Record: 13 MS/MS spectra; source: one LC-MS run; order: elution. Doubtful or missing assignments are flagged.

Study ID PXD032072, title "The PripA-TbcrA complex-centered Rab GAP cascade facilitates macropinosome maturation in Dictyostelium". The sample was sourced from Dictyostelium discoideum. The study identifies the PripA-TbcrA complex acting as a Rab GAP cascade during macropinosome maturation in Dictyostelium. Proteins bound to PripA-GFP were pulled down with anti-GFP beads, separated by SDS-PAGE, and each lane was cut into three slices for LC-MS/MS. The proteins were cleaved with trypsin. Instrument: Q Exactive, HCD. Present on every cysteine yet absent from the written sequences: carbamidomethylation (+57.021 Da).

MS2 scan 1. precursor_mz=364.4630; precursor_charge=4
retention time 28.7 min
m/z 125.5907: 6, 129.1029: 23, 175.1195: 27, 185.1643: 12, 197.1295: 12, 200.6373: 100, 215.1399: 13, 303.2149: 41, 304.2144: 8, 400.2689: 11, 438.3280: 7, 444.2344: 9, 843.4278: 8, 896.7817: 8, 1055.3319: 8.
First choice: ELLVLDEKDPKR
Match confidence: good, 90%
Annotated peaks: y3²⁺ at 200.6373, y2 at 303.2149, y1 at 175.1195, a2 at 215.1399, y3 at 400.2689, y7²⁺ at 444.2344

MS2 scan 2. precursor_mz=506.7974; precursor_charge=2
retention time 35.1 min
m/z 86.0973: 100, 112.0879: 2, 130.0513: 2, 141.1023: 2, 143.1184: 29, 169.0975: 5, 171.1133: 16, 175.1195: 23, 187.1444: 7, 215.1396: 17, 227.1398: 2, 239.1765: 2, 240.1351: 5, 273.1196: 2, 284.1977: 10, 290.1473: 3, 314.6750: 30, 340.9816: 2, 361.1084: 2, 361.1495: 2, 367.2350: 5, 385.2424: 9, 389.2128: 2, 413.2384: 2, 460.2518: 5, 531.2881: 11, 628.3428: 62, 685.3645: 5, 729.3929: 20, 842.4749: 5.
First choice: unidentified

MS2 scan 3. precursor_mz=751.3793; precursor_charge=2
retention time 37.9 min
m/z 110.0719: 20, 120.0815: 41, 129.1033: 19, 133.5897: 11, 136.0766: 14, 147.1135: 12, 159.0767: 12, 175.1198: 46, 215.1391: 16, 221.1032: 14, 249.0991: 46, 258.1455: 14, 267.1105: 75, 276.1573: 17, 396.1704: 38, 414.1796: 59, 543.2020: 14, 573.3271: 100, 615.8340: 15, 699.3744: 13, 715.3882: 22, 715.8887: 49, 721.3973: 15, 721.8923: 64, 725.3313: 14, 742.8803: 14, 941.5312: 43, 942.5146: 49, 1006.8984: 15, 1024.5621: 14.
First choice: EHFM[+15.9949]PSAIPSLEK
Match confidence: firm, 98%
Annotated peaks: y5 at 573.3271, b2 at 267.1105, b3 at 414.1796, b2-H2O at 249.0991, y9 at 941.5312, immonium F at 120.0815, b3-H2O at 396.1704, immonium H at 110.0719, y1-H2O at 129.1033, y2 at 276.1573, y2-H2O at 258.1455, b4-H2O at 543.2020, y1 at 147.1135, SA internal at 159.0767

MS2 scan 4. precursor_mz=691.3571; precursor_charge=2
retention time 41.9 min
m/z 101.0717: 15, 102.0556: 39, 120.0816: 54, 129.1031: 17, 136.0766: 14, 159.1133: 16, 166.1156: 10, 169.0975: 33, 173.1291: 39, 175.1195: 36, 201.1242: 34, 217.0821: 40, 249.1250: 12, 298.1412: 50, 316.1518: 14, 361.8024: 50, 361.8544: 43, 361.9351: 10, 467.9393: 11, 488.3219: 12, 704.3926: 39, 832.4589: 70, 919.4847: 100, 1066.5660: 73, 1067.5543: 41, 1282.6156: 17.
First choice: VSEFSGASESILR
Match confidence: firm, 99%
Annotated peaks: y9 at 919.4847, y10 at 1066.5660, y8 at 832.4589, immonium F at 120.0816, b3-H2O at 298.1412, SE internal at 217.0821, y6 at 704.3926, immonium E at 102.0556, SI-CO internal at 173.1291, y1 at 175.1195, SI internal at 201.1242, b2-H2O at 169.0975, y12 at 1282.6156, a2 at 159.1133, b3 at 316.1518, y4 at 488.3219

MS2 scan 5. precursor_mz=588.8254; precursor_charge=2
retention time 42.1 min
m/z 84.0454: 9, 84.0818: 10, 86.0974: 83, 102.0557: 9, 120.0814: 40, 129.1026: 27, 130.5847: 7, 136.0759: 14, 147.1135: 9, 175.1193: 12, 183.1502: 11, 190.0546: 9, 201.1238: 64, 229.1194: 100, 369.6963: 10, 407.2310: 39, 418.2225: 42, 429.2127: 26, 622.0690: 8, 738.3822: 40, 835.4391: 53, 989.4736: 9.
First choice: VELPPAYPYK
Match confidence: good, 85%
Annotated peaks: b2 at 229.1194, immonium L/I at 86.0974, a2 at 201.1238, y7 at 835.4391, y7²⁺ at 418.2225, y6 at 738.3822, y3 at 407.2310, y1-H2O at 129.1026, PPAY internal at 429.2127, immonium Y at 136.0759, immonium K-NH3 at 84.0818, y6²⁺ at 369.6963, immonium E-H2O at 84.0454, y1 at 147.1135, immonium E at 102.0557

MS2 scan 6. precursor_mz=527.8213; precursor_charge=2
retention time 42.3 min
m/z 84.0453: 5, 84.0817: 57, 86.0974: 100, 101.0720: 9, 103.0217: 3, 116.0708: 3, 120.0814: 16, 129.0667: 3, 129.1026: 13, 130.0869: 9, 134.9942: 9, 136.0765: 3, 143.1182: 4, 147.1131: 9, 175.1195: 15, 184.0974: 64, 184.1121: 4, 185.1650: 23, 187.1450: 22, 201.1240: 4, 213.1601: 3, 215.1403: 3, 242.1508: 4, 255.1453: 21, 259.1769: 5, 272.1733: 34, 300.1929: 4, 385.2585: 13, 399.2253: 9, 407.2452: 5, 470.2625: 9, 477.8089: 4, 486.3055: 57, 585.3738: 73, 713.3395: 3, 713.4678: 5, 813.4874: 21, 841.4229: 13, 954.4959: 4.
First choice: LDLQLSLPR
Match confidence: tentative, 50%
Annotated peaks: immonium L/I at 86.0974, y5 at 585.3738, y2 at 272.1733, y2-NH3 at 255.1453, y1 at 175.1195, y3 at 385.2585, immonium Q at 101.0720, b4 at 470.2625, immonium Q-NH3 at 84.0453, a2 at 201.1240, LQ internal at 242.1508

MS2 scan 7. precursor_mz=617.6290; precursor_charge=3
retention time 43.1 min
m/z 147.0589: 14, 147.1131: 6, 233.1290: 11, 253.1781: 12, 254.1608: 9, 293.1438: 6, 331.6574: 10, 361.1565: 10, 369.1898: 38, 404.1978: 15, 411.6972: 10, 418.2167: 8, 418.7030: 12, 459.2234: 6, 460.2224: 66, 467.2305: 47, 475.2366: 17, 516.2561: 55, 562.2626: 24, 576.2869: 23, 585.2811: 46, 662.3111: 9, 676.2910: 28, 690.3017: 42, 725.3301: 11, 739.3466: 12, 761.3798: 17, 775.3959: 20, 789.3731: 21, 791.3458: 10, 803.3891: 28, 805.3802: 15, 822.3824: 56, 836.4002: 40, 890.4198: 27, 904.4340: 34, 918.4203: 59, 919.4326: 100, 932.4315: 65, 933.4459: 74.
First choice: VVNFLNMDEINQGDDK
Match confidence: tentative, 55%
Annotated peaks: b8 at 933.4459, y8 at 918.4203, y6 at 676.2910, y7 at 789.3731, y1 at 147.1131

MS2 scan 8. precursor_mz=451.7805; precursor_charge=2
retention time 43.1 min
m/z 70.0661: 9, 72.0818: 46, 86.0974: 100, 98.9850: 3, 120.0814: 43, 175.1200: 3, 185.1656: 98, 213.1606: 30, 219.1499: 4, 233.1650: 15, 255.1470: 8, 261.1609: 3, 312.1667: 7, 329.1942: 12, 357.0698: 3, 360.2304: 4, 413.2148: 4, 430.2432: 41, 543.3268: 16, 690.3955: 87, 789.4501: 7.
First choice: no peptide assigned

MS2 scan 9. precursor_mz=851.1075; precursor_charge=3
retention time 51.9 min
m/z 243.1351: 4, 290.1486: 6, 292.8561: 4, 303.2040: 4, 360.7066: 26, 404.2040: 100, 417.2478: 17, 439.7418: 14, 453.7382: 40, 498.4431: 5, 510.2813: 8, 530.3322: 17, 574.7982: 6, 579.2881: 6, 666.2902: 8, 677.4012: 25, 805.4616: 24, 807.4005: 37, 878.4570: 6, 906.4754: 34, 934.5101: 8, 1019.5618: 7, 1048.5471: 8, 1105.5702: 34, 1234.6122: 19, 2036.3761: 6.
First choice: unknown

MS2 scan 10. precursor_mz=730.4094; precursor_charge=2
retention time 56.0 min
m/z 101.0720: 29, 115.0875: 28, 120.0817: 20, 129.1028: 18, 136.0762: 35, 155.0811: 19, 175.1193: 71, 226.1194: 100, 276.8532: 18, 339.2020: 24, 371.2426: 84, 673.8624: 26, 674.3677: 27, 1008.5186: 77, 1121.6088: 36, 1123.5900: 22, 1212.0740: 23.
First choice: IPQLNYNFVPVR
Match confidence: good, 85%
Annotated peaks: PQ internal at 226.1194, y3 at 371.2426, y8 at 1008.5186, y1 at 175.1193, y9 at 1121.6088, immonium Y at 136.0762, immonium Q at 101.0720, y11²⁺ isotope at 674.3677, y11²⁺ at 673.8624, b3 at 339.2020, immonium F at 120.0817

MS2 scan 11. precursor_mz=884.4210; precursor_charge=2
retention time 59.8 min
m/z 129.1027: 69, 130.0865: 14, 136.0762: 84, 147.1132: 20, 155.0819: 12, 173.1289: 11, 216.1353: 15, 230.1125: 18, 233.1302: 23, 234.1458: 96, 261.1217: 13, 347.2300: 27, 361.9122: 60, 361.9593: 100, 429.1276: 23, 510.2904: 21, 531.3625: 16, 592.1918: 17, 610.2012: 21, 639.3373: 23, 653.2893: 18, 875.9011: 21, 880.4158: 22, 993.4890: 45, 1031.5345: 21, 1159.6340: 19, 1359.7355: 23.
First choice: ESDDYKFLMEYISK
Match confidence: good, 90%
Annotated peaks: y2 at 234.1458, immonium Y at 136.0762, y1-H2O at 129.1027, y3 at 347.2300, b4-H2O at 429.1276, y5 at 639.3373, precursor-NH3²⁺ at 875.9011, b5 at 610.2012, y4 at 510.2904, y1 at 147.1132, b5-H2O at 592.1918, y2-H2O at 216.1353, y1-NH3 at 130.0865

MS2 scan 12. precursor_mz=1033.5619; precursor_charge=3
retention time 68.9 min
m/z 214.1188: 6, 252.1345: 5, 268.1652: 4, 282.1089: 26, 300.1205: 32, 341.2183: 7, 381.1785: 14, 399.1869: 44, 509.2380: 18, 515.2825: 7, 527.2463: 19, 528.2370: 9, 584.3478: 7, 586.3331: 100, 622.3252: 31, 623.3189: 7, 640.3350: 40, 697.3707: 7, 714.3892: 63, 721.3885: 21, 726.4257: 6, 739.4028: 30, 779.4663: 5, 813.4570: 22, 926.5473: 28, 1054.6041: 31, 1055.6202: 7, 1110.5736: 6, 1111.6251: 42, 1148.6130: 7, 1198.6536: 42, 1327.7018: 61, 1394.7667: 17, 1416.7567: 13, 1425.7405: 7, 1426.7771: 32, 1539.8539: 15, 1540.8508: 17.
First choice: unidentified

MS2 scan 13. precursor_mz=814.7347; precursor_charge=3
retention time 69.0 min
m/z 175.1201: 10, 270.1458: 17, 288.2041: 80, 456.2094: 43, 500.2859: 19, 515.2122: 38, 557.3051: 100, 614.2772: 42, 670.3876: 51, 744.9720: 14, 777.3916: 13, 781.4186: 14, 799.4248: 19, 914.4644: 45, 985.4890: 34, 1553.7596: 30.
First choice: not identified